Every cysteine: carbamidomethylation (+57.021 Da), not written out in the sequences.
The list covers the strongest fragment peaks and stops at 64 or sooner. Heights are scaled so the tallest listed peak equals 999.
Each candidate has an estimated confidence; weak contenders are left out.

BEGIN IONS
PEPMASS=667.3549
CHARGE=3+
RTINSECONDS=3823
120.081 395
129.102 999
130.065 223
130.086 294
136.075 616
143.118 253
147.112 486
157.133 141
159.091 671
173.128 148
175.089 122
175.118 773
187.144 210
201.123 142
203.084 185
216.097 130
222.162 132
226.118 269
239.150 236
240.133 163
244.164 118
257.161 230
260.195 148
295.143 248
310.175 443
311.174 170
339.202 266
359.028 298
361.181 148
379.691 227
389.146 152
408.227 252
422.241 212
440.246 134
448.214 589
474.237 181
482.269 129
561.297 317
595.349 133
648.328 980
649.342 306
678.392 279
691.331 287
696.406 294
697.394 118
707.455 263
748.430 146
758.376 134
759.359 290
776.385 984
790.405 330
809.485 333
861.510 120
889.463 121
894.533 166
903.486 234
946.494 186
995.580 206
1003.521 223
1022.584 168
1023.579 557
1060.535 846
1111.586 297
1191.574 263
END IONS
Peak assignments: 175.12 -> y1 +R; 361.18 -> y3 +AD; 448.21 -> y4 +S; 561.30 -> y5 +L; 648.33 -> y6 +S; 776.39 -> y7 +Q; 889.46 -> y8 +I; 946.49 -> y9 +G; 1003.52 -> y10 +G; 1060.54 -> y11 +G; 1191.57 -> y12 +M; 257.16 -> b2 +KQ; 482.27 -> b5 +PGA; 595.35 -> b6 +I; 696.41 -> b7 +T; 809.49 -> b8 +L; 1111.59 -> b12; 216.10 -> y4-NH3++; 758.38 -> y7-H2O; 759.36 -> y7-NH3; 379.69 -> y7-H2O++; 239.15 -> b2-H2O; 240.13 -> b2-NH3; 120.08 -> b2-H2O++; 678.39 -> b7-H2O; 173.13 -> internal SL-CO; 201.12 -> internal SL; 226.12 -> internal QP; 339.20 -> internal PGAI; 440.25 -> internal PGAIT
Leading candidate: KQPGAITLMGGGIQSLSADR
Est. probability: 99%
Molecular formula: C84H146N26O28S
Monoisotopic mass: 1999.0521 Da
Protein: ADP-ribosylation factor-binding protein GGA2 (Gga2, Q6P5E6)
Taxon: Mus musculus
Precursor neutral mass: 1999.043 Da

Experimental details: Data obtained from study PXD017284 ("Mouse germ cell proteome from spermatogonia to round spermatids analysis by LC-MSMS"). Derived from Mus musculus. The sample was digested using trypsin. MS2 spectra: HCD, acquired on Q Exactive HF.